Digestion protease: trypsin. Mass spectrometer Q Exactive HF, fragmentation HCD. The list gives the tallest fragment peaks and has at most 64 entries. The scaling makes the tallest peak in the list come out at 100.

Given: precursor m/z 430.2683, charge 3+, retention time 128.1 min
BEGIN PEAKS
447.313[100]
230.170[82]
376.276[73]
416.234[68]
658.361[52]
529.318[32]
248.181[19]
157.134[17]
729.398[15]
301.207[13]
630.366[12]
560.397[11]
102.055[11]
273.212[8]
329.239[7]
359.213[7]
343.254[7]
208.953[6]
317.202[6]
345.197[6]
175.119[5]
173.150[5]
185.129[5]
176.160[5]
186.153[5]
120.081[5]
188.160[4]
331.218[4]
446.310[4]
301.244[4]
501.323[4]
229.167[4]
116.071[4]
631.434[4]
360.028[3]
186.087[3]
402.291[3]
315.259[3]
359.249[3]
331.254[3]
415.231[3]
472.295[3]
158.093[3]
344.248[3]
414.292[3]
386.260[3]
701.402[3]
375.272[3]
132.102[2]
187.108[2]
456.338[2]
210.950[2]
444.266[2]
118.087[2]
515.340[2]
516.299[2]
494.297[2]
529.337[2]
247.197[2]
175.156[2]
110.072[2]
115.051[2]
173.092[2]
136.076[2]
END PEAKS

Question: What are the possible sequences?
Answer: (tmt)-ADLEALAK(tmt) (confident, 99%)

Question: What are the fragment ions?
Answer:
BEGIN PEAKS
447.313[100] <y2>
230.170[82] <cleaved tag>
376.276[73] <y1>
416.234[68] <b2>
658.361[52] <b4>
529.318[32] <b3>
248.181[19] <?>
157.134[17] <int(AL-CO)>
729.398[15] <b5>
301.207[13] <b1>
630.366[12] <a4>
560.397[11] <y3>
102.055[11] <imm(E)>
273.212[8] <a1>
329.239[7] <?>
359.213[7] <?>
343.254[7] <?>
208.953[6] <?>
317.202[6] <?>
345.197[6] <?>
175.119[5] <?>
173.150[5] <?>
185.129[5] <int(AL)>
176.160[5] <?>
186.153[5] <?>
120.081[5] <?>
188.160[4] <?>
331.218[4] <?>
446.310[4] <?>
301.244[4] <?>
501.323[4] <a3>
229.167[4] <?>
116.071[4] <?>
631.434[4] <y4>
360.028[3] <?>
186.087[3] <?>
402.291[3] <?>
315.259[3] <?>
359.249[3] <y1-NH3>
331.254[3] <?>
415.231[3] <?>
472.295[3] <?>
158.093[3] <?>
344.248[3] <?>
414.292[3] <?>
386.260[3] <?>
701.402[3] <a5>
375.272[3] <?>
132.102[2] <?>
187.108[2] <?>
456.338[2] <?>
210.950[2] <?>
444.266[2] <?>
118.087[2] <?>
515.340[2] <?>
516.299[2] <?>
494.297[2] <?>
529.337[2] <?>
247.197[2] <?>
175.156[2] <?>
110.072[2] <?>
115.051[2] <?>
173.092[2] <?>
136.076[2] <?>
END PEAKS

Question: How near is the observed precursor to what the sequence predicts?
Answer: Theory gives m/z 430.2674; the error is then +2.1 ppm.

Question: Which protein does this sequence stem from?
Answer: Light harvesting protein (Lhcf16_2, R1B4H5), residues 39 to 46; number of other genes with the same peptide: 1.

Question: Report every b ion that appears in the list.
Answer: b1, b2, b3, b4 and b5.

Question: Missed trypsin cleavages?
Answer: No site was missed.